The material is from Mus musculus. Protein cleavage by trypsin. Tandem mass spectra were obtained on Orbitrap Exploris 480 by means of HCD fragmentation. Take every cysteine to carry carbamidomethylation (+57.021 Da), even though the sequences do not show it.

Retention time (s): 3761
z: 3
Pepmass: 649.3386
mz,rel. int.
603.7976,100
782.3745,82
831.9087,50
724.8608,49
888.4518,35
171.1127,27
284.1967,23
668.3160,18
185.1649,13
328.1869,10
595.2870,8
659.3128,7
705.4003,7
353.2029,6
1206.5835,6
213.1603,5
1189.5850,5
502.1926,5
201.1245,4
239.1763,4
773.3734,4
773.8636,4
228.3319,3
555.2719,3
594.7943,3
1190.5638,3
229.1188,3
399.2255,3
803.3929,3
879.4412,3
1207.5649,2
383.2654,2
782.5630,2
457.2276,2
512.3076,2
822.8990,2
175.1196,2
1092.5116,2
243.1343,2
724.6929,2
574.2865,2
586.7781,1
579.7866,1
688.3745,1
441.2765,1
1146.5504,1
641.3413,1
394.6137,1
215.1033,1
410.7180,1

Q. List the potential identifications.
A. AVLVDLEPGTMDSIRSSR
Chance of being right: 0.99
Also possible: n/a

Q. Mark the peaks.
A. y1 = 175.1196, y6 = 705.4003, y6(2+) = 353.2029, y7(2+) = 410.7180, y10(2+) = 555.2719, y11 = 1206.5835, y11(2+) = 603.7976, y12(2+) = 668.3160, y13(2+) = 724.8608, y14(2+) = 782.3745, y15(2+) = 831.9087, y16(2+) = 888.4518, b2 = 171.1127, b3 = 284.1967, b4 = 383.2654, y6-NH3 = 688.3745, y7-NH3 = 803.3929, y10-NH3 = 1092.5116, y11-H2O(2+) = 594.7943, y11-NH3(2+) = 595.2870, y12-H2O(2+) = 659.3128, y14-H2O(2+) = 773.3734, y14-NH3(2+) = 773.8636, y15-H2O(2+) = 822.8990, y16-H2O(2+) = 879.4412, int. VL-CO = 185.1649, int. SI = 201.1245, int. VL = 213.1603, int. VD = 215.1033, int. DL = 229.1188, int. LE = 243.1343, int. LVD = 328.1869, int. VDLE = 457.2276, int. PGTMD = 502.1926

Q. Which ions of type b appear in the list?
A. b2, b3 and b4.

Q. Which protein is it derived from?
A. Tubulin beta-1 chain (Tubb1, A2AQ07), residues 63 to 80.